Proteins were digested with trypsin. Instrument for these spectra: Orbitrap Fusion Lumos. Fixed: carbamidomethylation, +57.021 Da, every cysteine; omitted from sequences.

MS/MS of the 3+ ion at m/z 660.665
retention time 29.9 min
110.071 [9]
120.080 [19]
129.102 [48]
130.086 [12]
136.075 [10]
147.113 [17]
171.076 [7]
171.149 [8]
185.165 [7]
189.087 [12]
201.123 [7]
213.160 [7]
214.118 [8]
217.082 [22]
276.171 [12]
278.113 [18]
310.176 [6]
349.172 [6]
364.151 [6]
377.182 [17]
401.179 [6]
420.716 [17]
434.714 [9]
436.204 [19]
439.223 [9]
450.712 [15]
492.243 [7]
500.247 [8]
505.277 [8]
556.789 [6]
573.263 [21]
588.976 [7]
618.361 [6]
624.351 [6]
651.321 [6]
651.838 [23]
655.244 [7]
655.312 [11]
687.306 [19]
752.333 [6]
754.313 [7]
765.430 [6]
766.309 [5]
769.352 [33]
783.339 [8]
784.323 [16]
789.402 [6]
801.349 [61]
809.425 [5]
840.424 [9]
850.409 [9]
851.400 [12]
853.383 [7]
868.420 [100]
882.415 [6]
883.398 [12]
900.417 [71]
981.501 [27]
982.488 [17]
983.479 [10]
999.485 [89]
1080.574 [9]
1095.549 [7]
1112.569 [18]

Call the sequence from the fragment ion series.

Precursor (3+) at m/z 660.665: neutral mass 1978.973 Da.

y series, C-terminal residue first, counted from water plus a proton (19.018):
y1 147.113: +128.095 = K
y3 349.172: +202.059 = possibly A + M, or D + S
y4 436.204: +87.032 = S
y5 573.263: +137.059 = H
y6 687.306: +114.043 = N
y7 801.349: +114.043 = N
y8 900.417: +99.068 = V
y9 999.485: +99.068 = V
y10 1112.569: +113.084 = L/I
Interval from the last y ion to the full peptide (MH+): 867.41 = an open gap

Take a proton (1.007) as the start and read the b series from the N-terminus:
b2 217.082: +216.075 = possibly D + T, or E + S
b3 364.151: +147.069 = F
b4 492.243: +128.092 = K
b5 655.312: +163.069 = Y
b6 769.352: +114.040 = N
b7 868.420: +99.068 = V
b8 981.501: +113.081 = L/I
b9 1080.574: +99.073 = V

These steps get as far as [gap 216.075]FKYNVLVVNNHS[gap 202.059]K, leaving the gaps open. L = Leu or Ile.

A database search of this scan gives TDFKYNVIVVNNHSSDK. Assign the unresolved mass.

- TD: calculated 216.075, observed 216.075
- SD: calculated 202.059, observed 202.059
The whole peptide comes to 1978.975 Da, against 1978.973 measured.

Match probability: 99%
Matched peaks: 868.42 (b7) | 999.49 (y9) | 900.42 (y8) | 801.35 (y7) | 129.10 (y1-H2O) | 769.35 (b6) | 981.50 (b8) | 217.08 (b2) | 573.26 (y5) | 120.08 (immonium F) | 436.20 (y4) | 687.31 (y6) | 278.11 (internal-YN) | 1112.57 (y10) | 147.11 (y1) | 377.18 (internal-YNV) | 784.32 (y7-NH3) | 450.71 (y8²⁺) | 130.09 (y1-NH3) | 276.17 (internal-FK) | 851.40 (b7-NH3) | 883.40 (y8-NH3) | 189.09 (a2) | 655.31 (b5) | 136.08 (immonium Y) | 840.42 (a7) | 110.07 (immonium H) | 850.41 (b7-H2O) | 434.71 (b7²⁺) | 1080.57 (b9) | 505.28 (internal-KYNV) | 783.34 (y7-H2O) | 500.25 (y9²⁺) | 214.12 (internal-NV) | 213.16 (internal-VI) | 492.24 (b4) | 1095.55 (y10-NH3) | 185.17 (internal-VI-CO) | 349.17 (y3) | 364.15 (b3) | 556.79 (y10²⁺) | 401.18 (y7²⁺) | 882.42 (y8-H2O)